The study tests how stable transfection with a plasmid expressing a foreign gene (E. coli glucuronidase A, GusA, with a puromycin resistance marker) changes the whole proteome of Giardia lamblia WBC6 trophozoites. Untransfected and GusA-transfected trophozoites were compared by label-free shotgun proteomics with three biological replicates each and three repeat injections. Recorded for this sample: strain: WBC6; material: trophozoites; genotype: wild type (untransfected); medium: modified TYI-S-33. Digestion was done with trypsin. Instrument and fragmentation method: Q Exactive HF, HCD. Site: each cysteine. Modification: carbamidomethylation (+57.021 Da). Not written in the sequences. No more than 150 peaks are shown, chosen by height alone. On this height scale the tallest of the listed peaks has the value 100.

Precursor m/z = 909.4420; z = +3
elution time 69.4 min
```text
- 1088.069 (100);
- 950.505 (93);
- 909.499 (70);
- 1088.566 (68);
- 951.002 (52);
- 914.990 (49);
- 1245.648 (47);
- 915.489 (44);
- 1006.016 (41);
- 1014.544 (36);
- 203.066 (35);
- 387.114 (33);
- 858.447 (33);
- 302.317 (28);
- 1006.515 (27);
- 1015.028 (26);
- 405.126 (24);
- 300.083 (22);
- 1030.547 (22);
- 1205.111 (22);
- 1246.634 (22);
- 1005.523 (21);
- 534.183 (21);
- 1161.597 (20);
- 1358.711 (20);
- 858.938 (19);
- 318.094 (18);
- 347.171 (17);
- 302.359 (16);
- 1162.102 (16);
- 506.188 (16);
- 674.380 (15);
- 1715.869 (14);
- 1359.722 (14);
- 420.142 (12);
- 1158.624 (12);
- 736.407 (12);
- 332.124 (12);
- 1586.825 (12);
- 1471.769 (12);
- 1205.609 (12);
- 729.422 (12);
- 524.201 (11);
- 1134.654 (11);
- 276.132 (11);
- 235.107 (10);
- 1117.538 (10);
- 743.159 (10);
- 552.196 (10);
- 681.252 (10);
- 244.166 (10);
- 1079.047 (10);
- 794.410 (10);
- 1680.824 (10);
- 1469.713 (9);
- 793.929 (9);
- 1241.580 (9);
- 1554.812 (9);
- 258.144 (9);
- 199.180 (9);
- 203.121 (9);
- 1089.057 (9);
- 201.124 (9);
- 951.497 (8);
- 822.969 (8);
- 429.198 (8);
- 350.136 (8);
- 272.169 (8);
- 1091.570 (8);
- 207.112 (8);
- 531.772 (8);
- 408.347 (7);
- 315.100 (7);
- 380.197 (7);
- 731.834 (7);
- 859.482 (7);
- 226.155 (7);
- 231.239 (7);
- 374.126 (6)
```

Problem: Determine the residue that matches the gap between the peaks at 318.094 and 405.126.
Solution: Gap: 87.032 | Match: serine (S) | Residue mass: 87.032

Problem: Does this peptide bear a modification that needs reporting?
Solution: No modification to report.

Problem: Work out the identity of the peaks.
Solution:
- 201.12: internal LS
- 203.07: b2
- 207.11: internal SF-CO
- 235.11: internal SF
- 258.14: y2-H2O
- 276.13: internal FQ
- 300.08: b3-H2O
- 318.09: b3
- 332.12: internal DSF-H2O
- 347.17: internal FQA
- 350.14: internal DSF
- 387.11: b4-H2O
- 405.13: b4
- 429.20: internal AIED
- 524.20: a5
- 534.18: b5-H2O
- 552.20: b5
- 674.38: y5
- 681.25: b6-H2O
- 736.41: y13++
- 793.93: y14++
- 858.45: y15++
- 914.99: y16++
- 915.49: y16++ isotope
- 950.51: y17++
- 951.00: y17++ isotope
- 951.50: y17++ 2nd isotope
- 1005.52: y18-H2O++
- 1006.02: y18-NH3++
- 1006.52: y18-NH3++ isotope
- 1014.54: y18++
- 1030.55: y9
- 1079.05: y19-H2O++
- 1088.07: y19++
- 1088.57: y19++ isotope
- 1158.62: y10
- 1161.60: y20++
- 1162.10: y20++ isotope
- 1205.11: y21++
- 1205.61: y21++ isotope
- 1245.65: y11
- 1358.71: y12
- 1359.72: y12 isotope
- 1586.83: y14
- 1715.87: y15

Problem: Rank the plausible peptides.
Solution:
1) DSDSFFQAIEDILSQGDAIRELEK, 0.99

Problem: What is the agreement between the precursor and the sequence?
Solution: Using the theoretical m/z of 909.4434, one obtains an error of -1.5 ppm.

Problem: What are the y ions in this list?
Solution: y5, y9, y10, y11, y12, y13, y14, y15, y16, y17, y18, y19, y20 and y21.